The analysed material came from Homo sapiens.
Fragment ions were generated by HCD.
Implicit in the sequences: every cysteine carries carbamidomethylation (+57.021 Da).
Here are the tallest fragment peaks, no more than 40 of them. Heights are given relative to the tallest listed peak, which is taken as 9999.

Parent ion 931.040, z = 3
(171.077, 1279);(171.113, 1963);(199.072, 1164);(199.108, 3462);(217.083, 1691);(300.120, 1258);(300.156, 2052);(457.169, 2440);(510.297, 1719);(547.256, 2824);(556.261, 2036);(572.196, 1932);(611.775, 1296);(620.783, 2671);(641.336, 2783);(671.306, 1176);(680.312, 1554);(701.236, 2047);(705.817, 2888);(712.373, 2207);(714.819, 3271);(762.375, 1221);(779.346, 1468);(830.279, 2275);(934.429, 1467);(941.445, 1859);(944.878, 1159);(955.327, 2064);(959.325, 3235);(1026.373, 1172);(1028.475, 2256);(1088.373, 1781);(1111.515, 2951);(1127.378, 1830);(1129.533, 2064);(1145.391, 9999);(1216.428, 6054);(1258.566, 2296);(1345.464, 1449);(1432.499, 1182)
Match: TPTPLMANDSTETSEAGEEEEDHEGD
Reliability: 99%
PTMs: none
Monoisotopic mass: 2790.0934 Da
Backbone bonds with an ion: 19 of 25
Species: Homo sapiens
Neutral mass: 2790.098 Da
Residues whose order the peaks leave open: T1-P2, P4-L5, N8-D9, H23-D26
Assigned peaks: y10 at 1145.391 | y11 at 1216.428 | b2 at 199.108 | y8 at 959.325 | b11-H2O at 1111.515 | b6 at 641.336 | y4 at 457.169 | b12 at 1258.566 | y7 at 830.279 | b10 at 1028.475 | b7 at 712.373 | b11 at 1129.533 | b3 at 300.156 | y6 at 701.236 | a2 at 171.113 | y5 at 572.196 | b9 at 941.445 | y10-H2O at 1127.378 | y9 at 1088.373 | b5 at 510.297 | internal-SE at 217.083 | y12 at 1345.464 | y13 at 1432.499 | internal-SE-H2O at 199.072